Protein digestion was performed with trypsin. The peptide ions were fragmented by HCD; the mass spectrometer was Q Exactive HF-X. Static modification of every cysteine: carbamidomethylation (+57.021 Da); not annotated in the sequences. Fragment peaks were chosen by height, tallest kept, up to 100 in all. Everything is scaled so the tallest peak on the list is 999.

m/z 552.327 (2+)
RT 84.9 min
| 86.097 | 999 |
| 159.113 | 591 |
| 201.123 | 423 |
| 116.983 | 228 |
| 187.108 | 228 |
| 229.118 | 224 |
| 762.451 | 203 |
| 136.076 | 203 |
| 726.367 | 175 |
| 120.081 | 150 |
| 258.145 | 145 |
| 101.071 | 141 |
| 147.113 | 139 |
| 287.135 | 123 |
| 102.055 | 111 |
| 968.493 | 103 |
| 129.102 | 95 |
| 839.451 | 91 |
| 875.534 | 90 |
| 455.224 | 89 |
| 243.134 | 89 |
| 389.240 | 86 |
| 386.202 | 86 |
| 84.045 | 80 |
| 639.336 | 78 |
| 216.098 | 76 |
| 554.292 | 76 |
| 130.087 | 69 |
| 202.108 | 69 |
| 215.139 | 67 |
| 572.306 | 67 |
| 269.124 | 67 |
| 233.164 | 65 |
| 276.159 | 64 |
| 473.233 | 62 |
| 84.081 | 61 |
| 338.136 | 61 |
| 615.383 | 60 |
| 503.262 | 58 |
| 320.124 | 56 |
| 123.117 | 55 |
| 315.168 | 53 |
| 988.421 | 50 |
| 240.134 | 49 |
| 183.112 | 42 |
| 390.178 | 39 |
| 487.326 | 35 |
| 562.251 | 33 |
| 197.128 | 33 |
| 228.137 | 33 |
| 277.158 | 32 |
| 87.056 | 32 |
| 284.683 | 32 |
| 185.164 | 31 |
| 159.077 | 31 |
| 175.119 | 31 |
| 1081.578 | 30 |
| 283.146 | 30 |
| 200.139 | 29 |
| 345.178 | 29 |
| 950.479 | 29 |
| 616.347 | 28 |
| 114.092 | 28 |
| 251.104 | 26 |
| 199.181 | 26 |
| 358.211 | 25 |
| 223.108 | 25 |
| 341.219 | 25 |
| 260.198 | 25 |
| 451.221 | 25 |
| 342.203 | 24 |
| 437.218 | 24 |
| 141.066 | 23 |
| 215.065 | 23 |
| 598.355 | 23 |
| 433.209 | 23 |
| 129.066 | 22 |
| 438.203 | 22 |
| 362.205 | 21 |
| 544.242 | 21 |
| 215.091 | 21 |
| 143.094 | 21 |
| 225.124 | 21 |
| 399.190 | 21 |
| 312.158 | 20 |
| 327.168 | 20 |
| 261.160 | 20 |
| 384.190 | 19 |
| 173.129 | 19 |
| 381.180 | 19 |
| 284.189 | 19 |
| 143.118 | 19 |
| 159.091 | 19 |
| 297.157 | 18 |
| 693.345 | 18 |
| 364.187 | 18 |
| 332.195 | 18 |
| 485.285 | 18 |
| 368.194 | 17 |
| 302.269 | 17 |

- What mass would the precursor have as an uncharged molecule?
  In daltons, 1102.639, from (m/z − 1.00728) × 2.

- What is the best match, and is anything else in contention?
  DLIFQNLIK (prob. 0.99)

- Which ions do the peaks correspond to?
  147.113 [y1+]; 260.198 [y2+]; 487.326 [y4+]; 615.383 [y5+]; 762.451 [y6+]; 875.534 [y7+]; 229.118 [b2+]; 342.203 [b3+]; 129.102 [y1-H2O+]; 130.087 [y1-NH3+]; 598.355 [y5-NH3+]; 201.123 [a2+]; 341.219 [internal NLI]; 390.178 [internal FQN]; 503.262 [internal IFQN]; 84.045 [Q-NH3 immonium]; 84.081 [K-NH3 immonium]; 86.097 [L/I immonium]; 87.056 [N immonium]; 101.071 [Q immonium]; 120.081 [F immonium]

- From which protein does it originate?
  50S ribosomal protein L5, chloroplastic (rpl5, D1J740), residues 18 to 26.

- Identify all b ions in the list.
  b2 and b3.

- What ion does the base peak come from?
  The peak at m/z 86.097 is L/I immonium: the immonium ion of leucine or isoleucine.